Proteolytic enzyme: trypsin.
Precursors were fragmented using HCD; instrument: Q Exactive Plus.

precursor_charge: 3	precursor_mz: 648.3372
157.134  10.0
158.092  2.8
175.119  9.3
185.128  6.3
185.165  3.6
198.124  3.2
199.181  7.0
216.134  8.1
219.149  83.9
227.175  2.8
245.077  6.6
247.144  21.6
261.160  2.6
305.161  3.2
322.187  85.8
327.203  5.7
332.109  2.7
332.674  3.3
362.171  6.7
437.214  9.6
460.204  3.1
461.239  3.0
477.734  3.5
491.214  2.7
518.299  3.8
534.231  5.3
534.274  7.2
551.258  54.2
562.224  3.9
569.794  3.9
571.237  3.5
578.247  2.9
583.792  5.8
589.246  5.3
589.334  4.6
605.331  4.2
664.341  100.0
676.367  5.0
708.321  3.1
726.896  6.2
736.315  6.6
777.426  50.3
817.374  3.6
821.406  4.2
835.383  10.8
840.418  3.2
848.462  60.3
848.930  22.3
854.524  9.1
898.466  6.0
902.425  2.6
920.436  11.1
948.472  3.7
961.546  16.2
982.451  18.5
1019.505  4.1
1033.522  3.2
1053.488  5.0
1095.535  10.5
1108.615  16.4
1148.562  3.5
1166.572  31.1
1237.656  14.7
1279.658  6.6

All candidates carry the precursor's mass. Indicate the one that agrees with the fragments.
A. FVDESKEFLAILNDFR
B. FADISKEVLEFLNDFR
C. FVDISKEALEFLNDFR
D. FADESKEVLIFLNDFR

The answer is A, FVDESKEFLAILNDFR. Matching b and y ions: 24 for A, 8 for B, 11 for C and 9 for D.

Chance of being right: 0.99
Explained peaks: 664.341 [y5], 322.187 [y2], 219.149 [a2], 848.462 [y7], 551.258 [y4], 777.426 [y6], 1166.572 [b10], 848.930 [y14²⁺], 247.144 [b2], 982.451 [b8], 1108.615 [y9], 961.546 [y8], 1237.656 [y10], 835.383 [b7], 1095.535 [b9], 157.134 [internal LA-CO], 437.214 [y3], 175.119 [y1], 216.134 [internal SK], 199.181 [internal IL-CO], 362.171 [b3], 245.077 [internal DE], 1279.658 [b11], 185.128 [internal LA], 726.896 [y12²⁺], 898.466 [y15²⁺], 583.792 [b10²⁺], 534.231 [y4-NH3], 518.299 [internal KEFL], 817.374 [b7-H2O], 1148.562 [b10-H2O], 332.674 [y5²⁺], 198.124 [internal SK-H2O], 305.161 [y2-NH3], 840.418 [y14-NH3²⁺], 460.204 [internal DESK], 461.239 [internal EFLA], 578.247 [b5], 227.175 [internal IL], 158.092 [y1-NH3], 332.109 [internal DES], 491.214 [b4], 261.160 [internal FL]